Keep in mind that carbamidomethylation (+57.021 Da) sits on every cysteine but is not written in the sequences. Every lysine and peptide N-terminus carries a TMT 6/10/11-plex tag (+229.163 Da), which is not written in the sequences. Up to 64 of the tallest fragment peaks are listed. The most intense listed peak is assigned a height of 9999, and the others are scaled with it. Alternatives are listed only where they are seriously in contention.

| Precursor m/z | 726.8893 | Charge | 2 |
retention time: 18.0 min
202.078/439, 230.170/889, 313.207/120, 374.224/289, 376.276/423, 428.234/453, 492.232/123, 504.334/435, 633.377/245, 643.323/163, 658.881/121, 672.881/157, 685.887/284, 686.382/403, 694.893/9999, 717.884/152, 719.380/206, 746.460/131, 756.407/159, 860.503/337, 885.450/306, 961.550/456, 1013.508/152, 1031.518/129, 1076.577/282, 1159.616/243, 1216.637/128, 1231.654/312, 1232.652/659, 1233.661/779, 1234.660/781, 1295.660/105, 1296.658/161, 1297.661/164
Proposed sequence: M[Oxidation]DTNLEQK
Reliability: 0.90
Not ruled out: none
Theoretical neutral mass: 1451.7696 Da
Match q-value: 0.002
Observed mass: 1451.764 Da
Residues the ladder does not order: none
Ion assignments:
202.078/439 = ?, 230.170/889 = whole tag, 313.207/120 = ?, 374.224/289 = ?, 376.276/423 = y1, 428.234/453 = b2-CH4SO, 492.232/123 = b2, 504.334/435 = y2, 633.377/245 = y3, 643.323/163 = b4-CH4SO, 658.881/121 = ?, 672.881/157 = ?, 685.887/284 = ?, 686.382/403 = ?, 694.893/9999 = parent-CH4SO²⁺, 717.884/152 = parent-H2O²⁺, 719.380/206 = ?, 746.460/131 = y4, 756.407/159 = b5-CH4SO, 860.503/337 = y5, 885.450/306 = b6-CH4SO, 961.550/456 = y6, 1013.508/152 = b7-CH4SO, 1031.518/129 = ?, 1076.577/282 = y7, 1159.616/243 = ?, 1216.637/128 = ?, 1231.654/312 = ?, 1232.652/659 = ?, 1233.661/779 = ?, 1234.660/781 = ?, 1295.660/105 = ?, 1296.658/161 = ?, 1297.661/164 = ?

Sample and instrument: In terms of species, the sample is from Chryseobacterium sp. P567. The sample: strain: WX1; material: cells; time: 24 h; medium: doxycycline degradation medium. Digestion was done with trypsin. Tandem mass spectra were obtained on Orbitrap Exploris 480 by means of HCD fragmentation.